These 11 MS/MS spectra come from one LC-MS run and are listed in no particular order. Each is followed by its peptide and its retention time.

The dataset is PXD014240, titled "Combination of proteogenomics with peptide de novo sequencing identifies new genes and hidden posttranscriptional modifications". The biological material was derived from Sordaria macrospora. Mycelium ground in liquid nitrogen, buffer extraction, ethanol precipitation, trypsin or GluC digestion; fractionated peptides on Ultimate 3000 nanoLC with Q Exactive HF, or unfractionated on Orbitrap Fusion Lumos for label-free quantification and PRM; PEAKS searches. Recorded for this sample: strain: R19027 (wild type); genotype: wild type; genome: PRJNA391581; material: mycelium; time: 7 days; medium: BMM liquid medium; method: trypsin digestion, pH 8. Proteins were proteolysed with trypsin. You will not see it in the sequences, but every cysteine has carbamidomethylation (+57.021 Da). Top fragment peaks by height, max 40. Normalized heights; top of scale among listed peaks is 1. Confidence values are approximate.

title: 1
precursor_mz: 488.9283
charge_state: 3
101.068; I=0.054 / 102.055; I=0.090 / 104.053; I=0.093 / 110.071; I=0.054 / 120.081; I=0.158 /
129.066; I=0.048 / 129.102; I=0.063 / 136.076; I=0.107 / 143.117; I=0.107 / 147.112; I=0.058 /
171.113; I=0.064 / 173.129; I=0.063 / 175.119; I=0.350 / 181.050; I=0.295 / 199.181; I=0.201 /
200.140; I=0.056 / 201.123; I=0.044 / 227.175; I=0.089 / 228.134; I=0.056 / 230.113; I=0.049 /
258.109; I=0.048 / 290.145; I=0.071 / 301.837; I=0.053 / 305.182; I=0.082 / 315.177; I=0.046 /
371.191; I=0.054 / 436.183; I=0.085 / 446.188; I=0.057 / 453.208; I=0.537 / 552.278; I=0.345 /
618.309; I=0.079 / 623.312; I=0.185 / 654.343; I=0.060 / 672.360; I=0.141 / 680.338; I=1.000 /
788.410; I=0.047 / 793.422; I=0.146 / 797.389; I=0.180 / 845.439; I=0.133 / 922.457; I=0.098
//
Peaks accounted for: 102.055 [E immonium]; 129.066 [GA internal]; 136.076 [Y immonium]; 143.117 [LG-CO internal]; 171.113 [LG internal]; 173.129 [LS-CO internal]; 175.119 [y1+]; 199.181 [a2+]; 201.123 [LS internal]; 227.175 [b2+]; 228.134 [GAV internal]; 230.113 [TQ internal]; 258.109 [QE internal]; 290.145 [y2+]; 371.191 [QEL internal]; 436.183 [y3-NH3+]; 446.188 [STQE internal]; 453.208 [y3+]; 552.278 [y4+]; 623.312 [y5+]; 654.343 [b6-H2O+]; 672.360 [b6+]; 680.338 [y6+]; 793.422 [y7+]; 922.457 [y8+]
Suggested sequence: LLSTQELGAVYDR (confidence 0.99)
tR = 52.3 min

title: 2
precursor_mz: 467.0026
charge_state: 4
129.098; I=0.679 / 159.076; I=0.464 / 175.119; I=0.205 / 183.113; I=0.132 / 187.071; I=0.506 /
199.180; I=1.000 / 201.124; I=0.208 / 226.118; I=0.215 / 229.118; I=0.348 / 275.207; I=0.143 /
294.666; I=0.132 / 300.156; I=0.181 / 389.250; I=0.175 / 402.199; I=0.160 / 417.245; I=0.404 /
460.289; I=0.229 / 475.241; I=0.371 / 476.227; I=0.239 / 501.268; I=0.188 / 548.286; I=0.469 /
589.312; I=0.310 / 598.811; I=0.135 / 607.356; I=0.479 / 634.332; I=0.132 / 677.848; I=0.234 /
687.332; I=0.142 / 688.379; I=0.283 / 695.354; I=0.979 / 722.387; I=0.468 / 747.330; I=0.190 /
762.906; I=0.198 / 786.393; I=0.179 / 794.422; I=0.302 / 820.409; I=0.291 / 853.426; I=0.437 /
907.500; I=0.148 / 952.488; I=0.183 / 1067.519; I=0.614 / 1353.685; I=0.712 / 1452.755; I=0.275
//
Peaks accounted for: 199.180 [a2+]; 275.207 [y2+]; 300.156 [IDA internal]; 389.250 [y3+]; 402.199 [SAKD internal]; 460.289 [y4+]; 589.312 [y10-H2O++]; 607.356 [y5+]; 722.387 [y6+]; 853.426 [y7+]; 952.488 [y8+]; 1067.519 [y9+]; 1353.685 [y12+]; 1452.755 [y13+]
Suggested sequence: IIDAVSAKDVMDFANKK (confidence 0.99)
Further peaks fit a co-eluting peptide: QVQHLVFMLER, 3+, precursor 467.25. Ions: 175.119 [y1+]; 417.245 [y3+]; 548.286 [y4+]; 695.354 [y5+]; 794.422 [y6+]
tR = 49.8 min

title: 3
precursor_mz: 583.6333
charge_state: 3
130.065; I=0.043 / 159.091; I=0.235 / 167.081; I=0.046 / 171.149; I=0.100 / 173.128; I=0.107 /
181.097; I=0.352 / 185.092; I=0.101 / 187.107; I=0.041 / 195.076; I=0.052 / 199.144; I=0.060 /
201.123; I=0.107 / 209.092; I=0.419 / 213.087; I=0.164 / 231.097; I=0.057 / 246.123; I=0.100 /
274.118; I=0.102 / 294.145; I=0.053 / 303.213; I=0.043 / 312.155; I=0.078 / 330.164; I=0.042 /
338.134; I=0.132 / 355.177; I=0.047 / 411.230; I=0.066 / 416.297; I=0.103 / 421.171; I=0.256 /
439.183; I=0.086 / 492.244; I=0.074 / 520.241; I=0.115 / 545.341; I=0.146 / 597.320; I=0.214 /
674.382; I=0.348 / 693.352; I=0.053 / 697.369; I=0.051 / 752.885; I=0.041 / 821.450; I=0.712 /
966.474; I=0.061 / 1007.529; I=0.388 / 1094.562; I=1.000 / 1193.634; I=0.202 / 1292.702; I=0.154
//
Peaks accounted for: 159.091 [W immonium]; 171.149 [VV-CO internal]; 173.128 [TV-CO internal]; 187.107 [VS internal]; 199.144 [VV internal]; 201.123 [TV internal]; 209.092 [b2-H2O+]; 213.087 [ET-H2O internal]; 231.097 [ET internal]; 246.123 [SW-CO internal]; 274.118 [SW internal]; 303.213 [y2+]; 312.155 [ETV-H2O internal]; 330.164 [ETV internal]; 338.134 [b3-H2O+]; 411.230 [y6++]; 416.297 [y3+]; 439.183 [b4-H2O+]; 545.341 [y4+]; 597.320 [y9++]; 674.382 [y5+]; 697.369 [y11++]; 821.450 [y6+]; 1007.529 [y7+]; 1094.562 [y8+]; 1193.634 [y9+]; 1292.702 [y10+]
Suggested sequence: EPETVVSWFEELRK (confidence 0.99)
tR = 73.7 min

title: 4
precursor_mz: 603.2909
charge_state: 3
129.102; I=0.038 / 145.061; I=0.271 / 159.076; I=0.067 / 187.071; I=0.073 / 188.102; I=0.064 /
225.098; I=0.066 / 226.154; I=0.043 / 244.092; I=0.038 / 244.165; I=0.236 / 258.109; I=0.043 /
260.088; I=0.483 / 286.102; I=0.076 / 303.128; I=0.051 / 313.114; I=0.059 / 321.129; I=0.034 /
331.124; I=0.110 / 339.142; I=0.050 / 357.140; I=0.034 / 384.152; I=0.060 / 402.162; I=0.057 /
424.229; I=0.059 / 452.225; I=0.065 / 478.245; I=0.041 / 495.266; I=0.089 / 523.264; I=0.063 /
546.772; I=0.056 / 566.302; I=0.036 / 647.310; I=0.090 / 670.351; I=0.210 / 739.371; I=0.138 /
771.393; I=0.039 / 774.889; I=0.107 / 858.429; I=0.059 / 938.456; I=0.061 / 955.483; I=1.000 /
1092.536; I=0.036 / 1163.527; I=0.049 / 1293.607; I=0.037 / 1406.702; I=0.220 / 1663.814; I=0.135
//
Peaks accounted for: 129.102 [y1-H2O+]; 145.061 [b2+]; 159.076 [DA-CO internal]; 187.071 [DA internal]; 225.098 [SH internal]; 226.154 [y2-H2O+]; 244.092 [GDA internal]; 244.165 [y2+]; 258.109 [DAA internal]; 260.088 [b3+]; 303.128 [a4+]; 313.114 [b4-H2O+]; 321.129 [NSH-H2O internal]; 331.124 [b4+]; 339.142 [NSH internal]; 384.152 [b5-H2O+]; 402.162 [b5+]; 452.225 [LNSH internal]; 478.245 [y9++]; 546.772 [y10++]; 647.310 [y12++]; 670.351 [y6+]; 739.371 [y14++]; 771.393 [y7+]; 774.889 [y15++]; 858.429 [y8+]; 938.456 [y9-NH3+]; 955.483 [y9+]; 1092.536 [y10+]; 1293.607 [y12+]; 1406.702 [y13+]; 1663.814 [y16+]
Suggested sequence: SGDAALNSHPSTPSNQPK (confidence 0.99)
tR = 9.6 min

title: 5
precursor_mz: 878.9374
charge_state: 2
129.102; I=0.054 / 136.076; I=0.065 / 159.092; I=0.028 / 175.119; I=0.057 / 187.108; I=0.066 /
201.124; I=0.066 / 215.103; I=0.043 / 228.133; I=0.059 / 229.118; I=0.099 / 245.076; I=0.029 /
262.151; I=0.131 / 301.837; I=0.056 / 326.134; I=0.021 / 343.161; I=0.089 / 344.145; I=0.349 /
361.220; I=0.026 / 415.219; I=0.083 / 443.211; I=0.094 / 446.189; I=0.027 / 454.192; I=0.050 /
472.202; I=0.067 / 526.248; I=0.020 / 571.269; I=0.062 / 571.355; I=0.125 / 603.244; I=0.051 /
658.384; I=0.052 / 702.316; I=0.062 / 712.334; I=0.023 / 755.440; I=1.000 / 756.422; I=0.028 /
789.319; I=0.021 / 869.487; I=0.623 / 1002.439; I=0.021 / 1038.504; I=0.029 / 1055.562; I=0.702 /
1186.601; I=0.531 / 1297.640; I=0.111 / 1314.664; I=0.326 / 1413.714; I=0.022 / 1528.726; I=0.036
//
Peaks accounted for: 159.092 [W immonium]; 175.119 [y1+]; 187.108 [VS internal]; 201.124 [a2+]; 215.103 [DV internal]; 228.133 [VQ internal]; 229.118 [b2+]; 245.076 [ED internal]; 262.151 [y2+]; 326.134 [b3-H2O+]; 343.161 [DVQ internal]; 344.145 [b3+]; 361.220 [y3+]; 415.219 [a4+]; 443.211 [b4+]; 472.202 [EDVQ internal]; 571.269 [b5+]; 571.355 [y5+]; 658.384 [y6+]; 702.316 [b6+]; 755.440 [y7+]; 869.487 [y8+]; 1002.439 [b8+]; 1055.562 [y9+]; 1186.601 [y10+]; 1297.640 [y11-NH3+]; 1314.664 [y11+]; 1413.714 [y12+]
Suggested sequence: VEDVQMWNPSPLVSR (confidence 0.99)
tR = 65.9 min

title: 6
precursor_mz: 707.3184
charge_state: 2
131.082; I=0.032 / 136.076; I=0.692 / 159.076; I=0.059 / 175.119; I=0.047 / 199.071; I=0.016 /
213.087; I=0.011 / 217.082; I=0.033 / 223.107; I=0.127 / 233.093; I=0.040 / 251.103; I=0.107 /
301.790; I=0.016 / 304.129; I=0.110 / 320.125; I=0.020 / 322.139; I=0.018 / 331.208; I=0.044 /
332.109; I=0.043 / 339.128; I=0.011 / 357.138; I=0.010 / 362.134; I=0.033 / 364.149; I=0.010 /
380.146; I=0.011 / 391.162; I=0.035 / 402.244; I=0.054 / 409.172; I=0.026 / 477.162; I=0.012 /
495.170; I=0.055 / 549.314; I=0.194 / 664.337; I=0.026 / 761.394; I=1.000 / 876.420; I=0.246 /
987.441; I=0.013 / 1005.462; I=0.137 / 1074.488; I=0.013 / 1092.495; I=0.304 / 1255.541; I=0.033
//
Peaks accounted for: 131.082 [a2+]; 136.076 [Y immonium]; 159.076 [b2+]; 175.119 [y1+]; 199.071 [SE-H2O internal]; 213.087 [DP internal]; 217.082 [SE internal]; 223.107 [SY-CO internal]; 233.093 [SY-H2O internal]; 251.103 [SY internal]; 304.129 [b3-H2O+]; 322.139 [b3+]; 331.208 [y3+]; 332.109 [SED internal]; 362.134 [YSE-H2O internal]; 380.146 [YSE internal]; 391.162 [b4-H2O+]; 402.244 [y4+]; 409.172 [b4+]; 495.170 [YSED internal]; 549.314 [y5+]; 664.337 [y6+]; 761.394 [y7+]; 876.420 [y8+]; 1005.462 [y9+]; 1074.488 [y10-H2O+]; 1092.495 [y10+]
Suggested sequence: ASYSEDPDFAGVR (confidence 0.99)
tR = 37.4 min

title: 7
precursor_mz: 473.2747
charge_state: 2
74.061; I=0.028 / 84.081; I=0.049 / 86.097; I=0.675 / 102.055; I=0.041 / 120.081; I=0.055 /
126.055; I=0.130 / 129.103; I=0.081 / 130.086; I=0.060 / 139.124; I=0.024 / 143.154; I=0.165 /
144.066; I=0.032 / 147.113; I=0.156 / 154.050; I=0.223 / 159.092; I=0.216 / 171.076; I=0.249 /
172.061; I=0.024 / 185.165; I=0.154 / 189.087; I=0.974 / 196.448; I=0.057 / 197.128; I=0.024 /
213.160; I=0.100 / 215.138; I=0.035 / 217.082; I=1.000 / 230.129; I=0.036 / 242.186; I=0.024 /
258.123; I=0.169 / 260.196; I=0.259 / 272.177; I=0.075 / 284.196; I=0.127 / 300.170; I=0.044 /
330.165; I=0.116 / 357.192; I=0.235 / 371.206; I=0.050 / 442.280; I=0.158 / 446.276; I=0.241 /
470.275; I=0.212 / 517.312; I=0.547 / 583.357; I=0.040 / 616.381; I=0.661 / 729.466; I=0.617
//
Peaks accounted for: 84.081 [K-NH3 immonium]; 86.097 [L/I immonium]; 102.055 [E immonium]; 129.103 [y1-H2O+]; 130.086 [y1-NH3+]; 147.113 [y1+]; 159.092 [W immonium]; 185.165 [IV-CO internal]; 189.087 [a2+]; 213.160 [IV internal]; 217.082 [b2+]; 230.129 [AW-CO internal]; 242.186 [y2-H2O+]; 258.123 [AW internal]; 260.196 [y2+]; 272.177 [WI-CO internal]; 284.196 [IVA internal]; 300.170 [WI internal]; 330.165 [b3+]; 357.192 [VAW internal]; 371.206 [AWI internal]; 446.276 [y3+]; 470.275 [IVAW internal]; 517.312 [y4+]; 616.381 [y5+]; 729.466 [y6+]
Suggested sequence: SEIVAWIK (confidence 0.99)
tR = 50.9 min

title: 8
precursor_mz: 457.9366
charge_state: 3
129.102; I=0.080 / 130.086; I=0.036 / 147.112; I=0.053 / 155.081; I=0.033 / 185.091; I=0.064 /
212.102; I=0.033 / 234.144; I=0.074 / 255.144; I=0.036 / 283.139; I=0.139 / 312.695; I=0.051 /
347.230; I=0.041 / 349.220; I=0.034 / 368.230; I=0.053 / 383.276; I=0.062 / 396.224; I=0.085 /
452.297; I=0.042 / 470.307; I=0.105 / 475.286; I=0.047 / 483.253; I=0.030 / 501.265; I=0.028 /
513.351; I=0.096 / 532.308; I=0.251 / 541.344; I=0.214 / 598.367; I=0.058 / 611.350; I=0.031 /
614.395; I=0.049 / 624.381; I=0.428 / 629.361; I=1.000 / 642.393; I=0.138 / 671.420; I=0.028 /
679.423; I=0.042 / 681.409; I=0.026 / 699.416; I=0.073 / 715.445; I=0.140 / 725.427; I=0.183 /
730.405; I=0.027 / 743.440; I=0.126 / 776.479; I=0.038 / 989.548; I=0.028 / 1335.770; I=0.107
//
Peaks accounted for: 129.102 [y1-H2O+]; 130.086 [y1-NH3+]; 147.112 [y1+]; 155.081 [PG internal]; 212.102 [PGG internal]; 234.144 [y2+]; 283.139 [PGGA internal]; 312.695 [b6-H2O++]; 347.230 [y3+]; 383.276 [b3+]; 396.224 [PGGAL internal]; 452.297 [b4-H2O+]; 470.307 [b4+]; 475.286 [y5+]; 483.253 [PGGALS internal]; 513.351 [a5+]; 532.308 [y6+]; 541.344 [b5+]; 611.350 [y7-H2O+]; 614.395 [a6+]; 624.381 [b6-H2O+]; 629.361 [y7+]; 642.393 [b6+]; 715.445 [a7+]; 725.427 [b7-H2O+]; 730.405 [y8+]; 743.440 [b7+]
Suggested sequence: RIISATTPGGALSK (confidence 0.99)
tR = 22.6 min

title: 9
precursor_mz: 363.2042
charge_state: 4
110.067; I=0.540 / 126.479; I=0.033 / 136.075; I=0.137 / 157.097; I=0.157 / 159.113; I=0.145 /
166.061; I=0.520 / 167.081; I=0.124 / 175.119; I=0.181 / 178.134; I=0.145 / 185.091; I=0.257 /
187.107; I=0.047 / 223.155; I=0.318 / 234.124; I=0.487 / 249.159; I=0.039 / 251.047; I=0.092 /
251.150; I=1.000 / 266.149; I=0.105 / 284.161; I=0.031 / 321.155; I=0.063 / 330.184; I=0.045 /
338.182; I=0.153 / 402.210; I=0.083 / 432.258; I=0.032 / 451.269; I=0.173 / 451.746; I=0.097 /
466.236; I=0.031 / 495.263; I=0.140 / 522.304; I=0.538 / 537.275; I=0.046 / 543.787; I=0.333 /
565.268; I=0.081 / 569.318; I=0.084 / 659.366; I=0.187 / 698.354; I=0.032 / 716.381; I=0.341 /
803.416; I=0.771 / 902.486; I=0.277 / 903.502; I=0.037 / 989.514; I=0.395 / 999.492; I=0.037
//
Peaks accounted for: 136.075 [Y immonium]; 157.097 [PS-CO internal]; 159.113 [SV-CO internal]; 167.081 [PS-H2O internal]; 175.119 [y1+]; 185.091 [PS internal]; 187.107 [SV internal]; 223.155 [LH-CO internal]; 251.150 [LH internal]; 266.149 [PSV-H2O internal]; 284.161 [PSV internal]; 321.155 [y2-NH3+]; 330.184 [y5++]; 338.182 [y2+]; 402.210 [y7++]; 451.269 [y3+]; 451.746 [y8++]; 495.263 [y9++]; 522.304 [y4+]; 543.787 [y10++]; 659.366 [y5+]; 716.381 [y6+]; 803.416 [y7+]; 902.486 [y8+]; 989.514 [y9+]
Suggested sequence: ILHPSVSGHAIYR (confidence 0.95)
tR = 21.0 min

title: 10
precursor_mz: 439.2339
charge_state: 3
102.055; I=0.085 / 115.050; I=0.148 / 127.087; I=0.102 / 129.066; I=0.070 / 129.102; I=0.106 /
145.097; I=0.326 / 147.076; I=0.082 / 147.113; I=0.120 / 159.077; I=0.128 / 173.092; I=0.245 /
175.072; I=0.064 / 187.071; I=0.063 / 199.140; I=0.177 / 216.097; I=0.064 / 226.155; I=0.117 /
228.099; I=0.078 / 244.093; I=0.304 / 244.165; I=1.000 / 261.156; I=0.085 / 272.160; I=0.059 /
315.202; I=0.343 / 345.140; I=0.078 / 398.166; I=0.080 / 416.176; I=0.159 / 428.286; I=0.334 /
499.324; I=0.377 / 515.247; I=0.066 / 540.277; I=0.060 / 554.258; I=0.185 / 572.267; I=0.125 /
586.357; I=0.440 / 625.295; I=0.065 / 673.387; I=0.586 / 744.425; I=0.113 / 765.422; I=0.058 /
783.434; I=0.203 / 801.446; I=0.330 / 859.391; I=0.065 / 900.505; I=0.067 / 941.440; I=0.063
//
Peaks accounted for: 102.055 [E immonium]; 115.050 [GG internal]; 129.066 [GA internal]; 129.102 [y1-H2O+]; 145.097 [a2+]; 147.076 [SS-CO internal]; 147.113 [y1+]; 159.077 [TG internal]; 173.092 [b2+]; 175.072 [SS internal]; 187.071 [GE internal]; 216.097 [TGG internal]; 226.155 [y2-H2O+]; 244.093 [GGE internal]; 244.165 [y2+]; 272.160 [SAL internal]; 315.202 [y3+]; 345.140 [TGGE internal]; 398.166 [b5-H2O+]; 416.176 [b5+]; 428.286 [y4+]; 499.324 [y5+]; 515.247 [b6+]; 554.258 [b7-H2O+]; 572.267 [b7+]; 586.357 [y6+]; 625.295 [b8-H2O+]; 673.387 [y7+]; 744.425 [y8+]; 783.434 [y9-H2O+]; 801.446 [y9+]; 900.505 [y10+]
Suggested sequence: ATGGEVGASSALAPK (confidence 0.99)
tR = 22.9 min

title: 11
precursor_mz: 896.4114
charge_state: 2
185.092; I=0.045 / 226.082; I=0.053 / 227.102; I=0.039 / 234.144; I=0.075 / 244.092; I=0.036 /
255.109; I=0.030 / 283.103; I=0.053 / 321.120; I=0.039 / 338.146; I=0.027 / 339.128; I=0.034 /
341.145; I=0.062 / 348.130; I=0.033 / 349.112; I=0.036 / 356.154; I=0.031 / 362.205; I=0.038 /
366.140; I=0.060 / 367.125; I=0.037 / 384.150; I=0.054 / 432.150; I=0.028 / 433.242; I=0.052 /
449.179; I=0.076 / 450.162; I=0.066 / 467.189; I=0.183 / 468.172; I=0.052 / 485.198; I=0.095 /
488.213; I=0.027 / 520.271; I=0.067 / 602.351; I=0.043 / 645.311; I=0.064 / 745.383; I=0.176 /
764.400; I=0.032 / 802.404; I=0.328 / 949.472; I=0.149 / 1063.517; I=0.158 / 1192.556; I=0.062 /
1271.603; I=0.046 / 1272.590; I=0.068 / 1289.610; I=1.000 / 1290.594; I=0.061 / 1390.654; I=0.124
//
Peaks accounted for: 226.082 [b2-H2O+]; 227.102 [PE internal]; 234.144 [y2+]; 244.092 [b2+]; 283.103 [b3-H2O+]; 341.145 [PEN internal]; 362.205 [y3+]; 384.150 [b4-H2O+]; 433.242 [y4+]; 485.198 [b5-H2O+]; 488.213 [PENF internal]; 520.271 [y5+]; 645.311 [y12++]; 745.383 [y7+]; 802.404 [y8+]; 949.472 [y9+]; 1063.517 [y10+]; 1192.556 [y11+]; 1271.603 [y12-H2O+]; 1272.590 [y12-NH3+]; 1289.610 [y12+]; 1390.654 [y13+]
Suggested sequence: ENGTTPENFGPQSAQSK (confidence 0.99)
tR = 24.1 min